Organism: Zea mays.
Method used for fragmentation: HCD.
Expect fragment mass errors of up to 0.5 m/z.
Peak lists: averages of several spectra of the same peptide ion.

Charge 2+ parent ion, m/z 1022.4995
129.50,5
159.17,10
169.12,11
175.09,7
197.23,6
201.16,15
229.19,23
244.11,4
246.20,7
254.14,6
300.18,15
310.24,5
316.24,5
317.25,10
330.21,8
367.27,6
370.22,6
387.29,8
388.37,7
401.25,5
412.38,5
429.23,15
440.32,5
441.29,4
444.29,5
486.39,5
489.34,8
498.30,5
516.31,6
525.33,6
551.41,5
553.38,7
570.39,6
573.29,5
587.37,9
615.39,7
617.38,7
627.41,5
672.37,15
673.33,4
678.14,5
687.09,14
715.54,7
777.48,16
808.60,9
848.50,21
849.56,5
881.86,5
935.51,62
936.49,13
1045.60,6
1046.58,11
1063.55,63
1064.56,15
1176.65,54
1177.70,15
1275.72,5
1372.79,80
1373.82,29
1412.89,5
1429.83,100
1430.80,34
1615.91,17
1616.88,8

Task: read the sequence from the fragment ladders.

The uncharged mass of the precursor at m/z 1022.4995 (2+) is 2042.984 Da.

y ladder from the C-terminus, baseline water + proton = 19.018:
y1 175.09: +156.07 = R
y2 246.20: +71.11 = A
y3 317.25: +71.05 = A
y5 489.34: +172.09 = tentatively A + T, or D + G, order unknown
y6 617.38: +128.04 = K/Q
y? 777.48: +160.10 = tentatively C + G, order unknown
y? 848.50: +71.02 = A
y? 935.51: +87.01 = S
y? 1063.55: +128.04 = K/Q
y? 1176.65: +113.10 = L/I
y? 1275.72: +99.07 = V
y? 1372.79: +97.07 = P
y? 1429.83: +57.04 = G
y? 1615.91: +186.08 = W
From the last y ion up to MH+: 428.08 = a gap that this step does not resolve

The b ions, taken from the N-terminus, build up from a proton (1.007):
b2 229.19: +228.18 = tentatively D + L/I, or E + V, or M + P, or N + N, order unknown
b3 300.18: +70.99 = A
b4 429.23: +129.05 = E
b5 615.39: +186.16 = W
b6 672.37: +56.98 = G

Partial sequence: [228.18 Da]AEWGPVL(K/Q)SA[160.10 Da](K/Q)[172.09 Da]AAR. Each L may be isoleucine.

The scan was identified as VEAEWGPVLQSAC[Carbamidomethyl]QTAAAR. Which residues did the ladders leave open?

VE accounts for the 228.18 gap (calc. 228.111).
C[Carbamidomethyl] accounts for the 160.10 gap (calc. 160.031).
TA accounts for the 172.09 gap (calc. 172.085).
The whole peptide comes to 2042.984 Da, against 2042.984 measured.

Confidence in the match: 0.99
Fragment matches: W immonium = 159.17; y_1 = 175.09; a_2 = 201.16; b_2 = 229.19; y_2 = 246.20; b_3 = 300.18; y_3 = 317.25; y_4-H2O = 370.22; a_4 = 401.25; b_4 = 429.23; y_5 = 489.34; a_5 = 587.37; b_5 = 615.39; y_6 = 617.38; b_6 = 672.37; b_6 isotope = 673.33; y_13++ = 687.09; y_14++ = 715.54; y_7 = 777.48; y_15++ = 808.60; y_8 = 848.50; y_8 isotope = 849.56; y_9 = 935.51; y_9 isotope = 936.49; y_10-H2O = 1045.60; y_10-NH3 = 1046.58; y_10 = 1063.55; y_10 isotope = 1064.56; y_11 = 1176.65; y_11 isotope = 1177.70; y_12 = 1275.72; y_13 = 1372.79; y_13 isotope = 1373.82; y_14-NH3 = 1412.89; y_14 = 1429.83; y_14 isotope = 1430.80; y_15 = 1615.91; y_15 isotope = 1616.88